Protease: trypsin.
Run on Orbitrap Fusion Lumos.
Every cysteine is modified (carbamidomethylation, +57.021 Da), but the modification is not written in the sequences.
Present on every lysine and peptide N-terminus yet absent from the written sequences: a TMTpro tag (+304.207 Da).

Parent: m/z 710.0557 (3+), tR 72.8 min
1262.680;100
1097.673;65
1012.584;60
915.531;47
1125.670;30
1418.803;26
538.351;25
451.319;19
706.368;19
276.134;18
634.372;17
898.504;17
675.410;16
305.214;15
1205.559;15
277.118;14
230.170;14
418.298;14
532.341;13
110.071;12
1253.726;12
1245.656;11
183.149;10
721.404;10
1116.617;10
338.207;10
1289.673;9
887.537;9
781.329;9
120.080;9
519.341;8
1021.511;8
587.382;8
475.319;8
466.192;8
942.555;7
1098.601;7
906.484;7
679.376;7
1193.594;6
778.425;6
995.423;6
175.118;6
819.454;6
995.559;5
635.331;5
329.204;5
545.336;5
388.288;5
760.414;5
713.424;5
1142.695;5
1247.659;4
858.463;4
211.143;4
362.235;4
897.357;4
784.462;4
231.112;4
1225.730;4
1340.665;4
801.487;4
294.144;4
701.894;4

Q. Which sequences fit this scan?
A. ITDSGQDTAFLHSK (99%)

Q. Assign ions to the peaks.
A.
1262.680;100 ?
1097.673;65 ?
1012.584;60 ?
915.531;47 ?
1125.670;30 ?
1418.803;26 ?
538.351;25 y2
451.319;19 y1
706.368;19 ?
276.134;18 ?
634.372;17 b3
898.504;17 ?
675.410;16 y3
305.214;15 cleaved tag
1205.559;15 ?
277.118;14 ?
230.170;14 ?
418.298;14 b1
532.341;13 ?
110.071;12 imm H
1253.726;12 ?
1245.656;11 ?
183.149;10 ?
721.404;10 b4
1116.617;10 ?
338.207;10 y3 2+
1289.673;9 ?
887.537;9 ?
781.329;9 ?
120.080;9 imm F
519.341;8 b2
1021.511;8 b7
587.382;8 ?
475.319;8 ?
466.192;8 ?
942.555;7 ?
1098.601;7 ?
906.484;7 b6
679.376;7 ?
1193.594;6 b9
778.425;6 b5
995.423;6 ?
175.118;6 ?
819.454;6 ?
995.559;5 ?
635.331;5 ?
329.204;5 y3-H2O 2+
545.336;5 ?
388.288;5 ?
760.414;5 b5-H2O
713.424;5 ?
1142.695;5 ?
1247.659;4 ?
858.463;4 ?
211.143;4 ?
362.235;4 ?
897.357;4 ?
784.462;4 ?
231.112;4 ?
1225.730;4 ?
1340.665;4 b10
801.487;4 ?
294.144;4 ?
701.894;4 ?

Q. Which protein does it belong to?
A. Zinc finger CCCH-type antiviral protein 1 (Zc3hav1, Q3UPF5), residues 444 to 457.